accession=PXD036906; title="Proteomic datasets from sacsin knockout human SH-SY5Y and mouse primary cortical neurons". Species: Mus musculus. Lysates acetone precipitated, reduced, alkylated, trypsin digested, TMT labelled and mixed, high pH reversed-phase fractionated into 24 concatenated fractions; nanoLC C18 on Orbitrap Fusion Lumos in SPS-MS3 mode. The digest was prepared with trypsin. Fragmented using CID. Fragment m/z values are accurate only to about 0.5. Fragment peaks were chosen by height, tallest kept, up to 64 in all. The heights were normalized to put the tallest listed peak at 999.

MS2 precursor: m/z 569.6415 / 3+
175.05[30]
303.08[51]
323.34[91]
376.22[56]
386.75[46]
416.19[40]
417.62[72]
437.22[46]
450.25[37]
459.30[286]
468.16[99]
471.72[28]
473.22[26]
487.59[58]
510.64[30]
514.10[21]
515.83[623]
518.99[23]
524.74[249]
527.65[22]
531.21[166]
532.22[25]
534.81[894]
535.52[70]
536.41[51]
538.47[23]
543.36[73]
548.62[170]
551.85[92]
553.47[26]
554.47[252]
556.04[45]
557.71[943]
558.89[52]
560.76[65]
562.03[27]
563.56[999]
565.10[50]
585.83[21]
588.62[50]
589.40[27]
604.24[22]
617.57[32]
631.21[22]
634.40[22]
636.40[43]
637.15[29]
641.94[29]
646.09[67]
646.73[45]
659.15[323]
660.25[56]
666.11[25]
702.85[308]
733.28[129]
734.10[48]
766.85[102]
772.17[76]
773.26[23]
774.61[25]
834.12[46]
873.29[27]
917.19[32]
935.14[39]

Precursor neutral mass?
M = (m/z − 1.00728) × 3 = 1705.903 Da.

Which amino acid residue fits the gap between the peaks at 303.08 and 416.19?
The peaks are 113.11 apart, matching leucine or isoleucine (L/I) with residue mass 113.08.

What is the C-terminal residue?
Arginine, i.e. R.

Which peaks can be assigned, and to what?
y1+ at 175.05, y2+ at 303.08, y3+ at 416.19, y4+ at 531.21, y5+ at 659.15, y6+ at 772.17, y6++ at 386.75, y7+ at 873.29, y7++ at 437.22, b3+ at 565.10, b5+ at 733.28, b7++ at 468.16, b8++ at 524.74, b11++ at 702.85, b12++ at 766.85, b7-H2O++ at 459.30, b8-H2O++ at 515.83, parent-H2O+++ at 563.56, y4+ isotope at 532.22, y5+ isotope at 660.25, b5+ isotope at 734.10, y6+ isotope at 773.26

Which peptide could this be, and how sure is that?
- (tmt)-MGFPATTLQDIQR (confidence 99%)

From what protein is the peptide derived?
Conserved oligomeric Golgi complex subunit 4 (Cog4, Q8R1U1), residues 499 to 511.